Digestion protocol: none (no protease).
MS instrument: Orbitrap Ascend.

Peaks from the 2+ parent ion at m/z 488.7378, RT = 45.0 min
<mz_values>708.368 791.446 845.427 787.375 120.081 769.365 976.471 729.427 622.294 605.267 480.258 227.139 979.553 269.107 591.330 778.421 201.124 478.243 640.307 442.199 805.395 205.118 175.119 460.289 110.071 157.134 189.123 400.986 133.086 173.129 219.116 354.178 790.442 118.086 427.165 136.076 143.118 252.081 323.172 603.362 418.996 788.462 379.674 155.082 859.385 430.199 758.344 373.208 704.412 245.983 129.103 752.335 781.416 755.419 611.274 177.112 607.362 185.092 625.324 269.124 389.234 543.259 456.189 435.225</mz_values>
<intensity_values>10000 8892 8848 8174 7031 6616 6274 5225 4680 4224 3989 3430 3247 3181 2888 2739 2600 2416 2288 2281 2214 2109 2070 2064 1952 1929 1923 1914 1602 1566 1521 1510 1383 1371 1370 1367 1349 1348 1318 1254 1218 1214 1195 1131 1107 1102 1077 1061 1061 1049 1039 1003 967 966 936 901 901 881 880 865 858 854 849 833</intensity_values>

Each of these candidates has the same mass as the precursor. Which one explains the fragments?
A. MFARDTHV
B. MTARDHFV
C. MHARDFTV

Answer: C
Matched b and y ion counts: 4 for A, 4 for B and 9 for C.

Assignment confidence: 98%
Peaks accounted for: y1 (118.09) | y6 (708.37) | y7 (845.43) | b2 (269.11) | b5 (611.27) | b6 (758.34) | b6^2 (379.67) | b7 (859.39) | b7^2 (430.20) | y2-H2O (201.12) | precursor (976.47) | imm H (110.07) | imm F (120.08)